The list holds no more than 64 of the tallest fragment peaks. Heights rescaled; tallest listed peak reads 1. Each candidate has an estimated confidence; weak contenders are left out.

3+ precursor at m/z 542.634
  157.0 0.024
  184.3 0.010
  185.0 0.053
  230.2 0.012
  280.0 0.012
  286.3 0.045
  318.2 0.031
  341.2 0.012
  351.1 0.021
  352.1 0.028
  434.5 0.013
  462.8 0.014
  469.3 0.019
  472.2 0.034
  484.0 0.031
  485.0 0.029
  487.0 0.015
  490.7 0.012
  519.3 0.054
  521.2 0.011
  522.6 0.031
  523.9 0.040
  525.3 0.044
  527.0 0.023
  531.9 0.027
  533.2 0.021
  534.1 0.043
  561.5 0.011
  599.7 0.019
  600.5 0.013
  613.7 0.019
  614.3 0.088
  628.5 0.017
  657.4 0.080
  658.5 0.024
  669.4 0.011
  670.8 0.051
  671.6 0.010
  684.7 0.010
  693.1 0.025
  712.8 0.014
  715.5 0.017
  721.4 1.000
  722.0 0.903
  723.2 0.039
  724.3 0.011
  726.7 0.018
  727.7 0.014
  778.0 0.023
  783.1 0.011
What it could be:
  ALGADGLLTVSGSHTVK (secure, 99%)
Mods: none | Formula: C70H120N20O24 | Explained intensity: 38% | Bond coverage: 4 of 16 | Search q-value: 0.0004 | From protein: Type 1 encapsulin shell protein (CPZ25_011885, A0A4P9CB05) | Neutral mass: 1624.880 Da | Order taken from the database: G3-A4, D5-S13, H14-K17
Fragment assignments: b2 = 185.0, y4 = 484.0, y13++ = 657.4, y15++ = 721.4, y16++ = 778.0

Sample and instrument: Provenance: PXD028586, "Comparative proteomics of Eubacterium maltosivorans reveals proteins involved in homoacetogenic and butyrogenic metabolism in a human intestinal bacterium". Species: Eubacterium maltosivorans. Experimental condition: material: cells; time: late exponential phase. Proteins were cut into peptides with trypsin. The mass spectrometer used was LTQ Orbitrap, with CID as the fragmentation method. Fragment masses are of low resolution, good to about 0.5 m/z.